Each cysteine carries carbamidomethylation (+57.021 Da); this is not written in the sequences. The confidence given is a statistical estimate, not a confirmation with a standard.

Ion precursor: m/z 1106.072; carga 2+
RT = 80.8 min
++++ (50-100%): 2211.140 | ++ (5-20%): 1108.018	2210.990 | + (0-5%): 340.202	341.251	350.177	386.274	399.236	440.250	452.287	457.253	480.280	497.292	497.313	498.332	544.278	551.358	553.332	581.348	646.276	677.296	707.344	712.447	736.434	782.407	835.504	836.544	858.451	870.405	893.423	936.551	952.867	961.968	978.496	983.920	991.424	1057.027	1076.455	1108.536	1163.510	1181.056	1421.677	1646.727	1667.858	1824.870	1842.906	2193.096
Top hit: VGVLQPAAVTIYEYYSPNAR [very high]
PTMs: none
Molecular formula: C102H155N25O30
Theoretical neutral mass: 2210.1372 Da
Matched intensity: 68%
Precursor neutral mass: 2210.129 Da
Residues whose order the peaks leave open: V1-V3, P6-A8, I11-E13, P17-R20
Assignments: 457.25 y4; 480.28 b5-NH3; 497.31 b5; 544.28 y5; 707.34 y6; 736.43 b8; 835.50 b9; 870.41 y7; 936.55 b10; 978.50 y17²⁺; 1667.86 b15; 1824.87 y16-H2O; 1842.91 y16; 2211.14 parent

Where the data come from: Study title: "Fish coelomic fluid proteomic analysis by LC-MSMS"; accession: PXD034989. Proteolysis was carried out with trypsin. The peptides were measured on timsTOF Pro.